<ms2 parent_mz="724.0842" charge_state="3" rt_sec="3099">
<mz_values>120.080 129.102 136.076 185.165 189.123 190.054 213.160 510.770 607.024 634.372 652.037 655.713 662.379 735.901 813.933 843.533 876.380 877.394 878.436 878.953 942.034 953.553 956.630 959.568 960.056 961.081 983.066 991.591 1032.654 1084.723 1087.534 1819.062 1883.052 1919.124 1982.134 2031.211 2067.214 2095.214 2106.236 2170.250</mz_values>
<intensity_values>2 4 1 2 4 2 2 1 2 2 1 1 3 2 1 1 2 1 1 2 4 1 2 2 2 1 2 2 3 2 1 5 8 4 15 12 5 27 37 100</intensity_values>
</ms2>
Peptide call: (+42.01)-M(+15.99)DTSRVQPIKLARVTKVLG
Estimated probability: 90%
Formula: C94H168N28O28S
Calculated monoisotopic mass: 2169.2304 Da
Precursor mass error: +0.2 ppm
Share of listed intensity explained: 70%
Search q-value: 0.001
Organism: Homo sapiens
Residues the ladder does not order: D2-Q7, P8-I9, A12-K16
Annotation: 189.123 -> y2, 843.533 -> y8, 956.630 -> y9, 1084.723 -> y10, 190.054 -> b1, 876.380 -> b7, 1883.052 -> b16, 942.034 -> b16^2, 1982.134 -> b17, 2095.214 -> b18, 1819.062 -> b16-CH4SO, 983.066 -> b17-NH3^2, 2031.211 -> b18-CH4SO, 2067.214 -> a18, 2170.250 -> precursor

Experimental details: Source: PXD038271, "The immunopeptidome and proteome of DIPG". Sample origin: Homo sapiens. Sample details: strain: SU-DIPG35; material: cultured cells; health: diffuse intrinsic pontine glioma; medium: tumor stem medium; extract: HLA-A2 peptide pull-down (BB7.2); method: Q Exactive Plus, nanoLC-MS/MS DDA. The analysis was done without digesting the sample with a protease.